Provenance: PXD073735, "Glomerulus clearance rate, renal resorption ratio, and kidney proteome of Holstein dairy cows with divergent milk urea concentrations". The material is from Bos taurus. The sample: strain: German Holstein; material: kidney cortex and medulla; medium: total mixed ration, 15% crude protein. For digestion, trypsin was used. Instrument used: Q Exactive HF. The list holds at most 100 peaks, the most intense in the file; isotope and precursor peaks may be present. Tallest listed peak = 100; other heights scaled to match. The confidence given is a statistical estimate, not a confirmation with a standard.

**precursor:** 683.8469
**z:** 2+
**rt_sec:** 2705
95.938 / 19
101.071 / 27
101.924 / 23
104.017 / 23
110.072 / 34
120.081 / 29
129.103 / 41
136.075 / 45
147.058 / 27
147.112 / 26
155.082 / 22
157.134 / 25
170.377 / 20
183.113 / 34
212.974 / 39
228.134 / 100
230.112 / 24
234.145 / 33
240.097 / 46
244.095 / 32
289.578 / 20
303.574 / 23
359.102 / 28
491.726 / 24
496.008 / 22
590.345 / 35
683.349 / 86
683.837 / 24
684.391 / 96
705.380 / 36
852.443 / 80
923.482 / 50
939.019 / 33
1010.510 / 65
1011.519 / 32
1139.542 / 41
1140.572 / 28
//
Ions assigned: y1 (147.112) | y5 (590.345) | y6 (705.380) | y7 (852.443) | y8 (923.482) | y9 (1010.510) | y10 (1139.542) | b2 (228.134) | y1-18 (129.103) | imm. Q (101.071) | imm. F (120.081) | y9 iso1 (1011.519)
Possible peptides: {"LNESAFDTQITK": 0.99}
Modifications: none
Chemical formula: C59H95N15O22
Theoretical neutral mass: 1365.6776 Da
Share of listed intensity explained: 40%
Cleavages seen: 7 of 11
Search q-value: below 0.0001
Protein match: DNA-dependent protein kinase catalytic subunit (PRKDC, E1BLB6)
Protein positions: 1859-1870
Residues whose order the peaks leave open: L1-N2, T8-T11